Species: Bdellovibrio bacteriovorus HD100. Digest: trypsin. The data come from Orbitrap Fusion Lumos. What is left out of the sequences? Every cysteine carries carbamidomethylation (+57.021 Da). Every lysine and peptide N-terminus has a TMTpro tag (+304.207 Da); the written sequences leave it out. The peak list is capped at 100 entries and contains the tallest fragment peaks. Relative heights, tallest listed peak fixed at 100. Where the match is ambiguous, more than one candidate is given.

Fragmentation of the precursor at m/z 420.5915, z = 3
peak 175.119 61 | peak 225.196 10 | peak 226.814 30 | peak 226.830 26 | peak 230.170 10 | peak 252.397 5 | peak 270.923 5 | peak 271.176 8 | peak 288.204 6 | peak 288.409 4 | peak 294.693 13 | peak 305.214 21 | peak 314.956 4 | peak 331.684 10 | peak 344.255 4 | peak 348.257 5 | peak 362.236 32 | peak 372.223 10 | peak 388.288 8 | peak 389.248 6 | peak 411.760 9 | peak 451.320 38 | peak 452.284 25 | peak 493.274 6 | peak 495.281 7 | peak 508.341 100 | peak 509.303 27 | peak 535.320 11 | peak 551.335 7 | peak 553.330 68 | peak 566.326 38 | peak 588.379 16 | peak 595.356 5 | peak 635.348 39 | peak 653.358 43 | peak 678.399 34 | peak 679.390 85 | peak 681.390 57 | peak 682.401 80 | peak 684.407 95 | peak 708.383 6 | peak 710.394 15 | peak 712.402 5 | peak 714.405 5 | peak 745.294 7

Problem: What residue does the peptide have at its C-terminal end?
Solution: The residue is lysine (K).

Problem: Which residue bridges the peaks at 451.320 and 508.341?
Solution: Measured gap 57.021 versus residue mass 57.021: a match to glycine (G).

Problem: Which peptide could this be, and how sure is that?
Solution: GFGSVGK (confident)

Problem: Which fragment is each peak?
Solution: 305.214 -> whole tag; 362.236 -> b1; 451.320 -> y1; 508.341 -> y2; 509.303 -> b2; 566.326 -> b3; 635.348 -> b4-H2O; 653.358 -> b4

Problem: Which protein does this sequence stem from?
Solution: PhoD-like phosphatase metallophosphatase domain-containing protein (Bd2384, Q6MKK4), residues 289 to 295.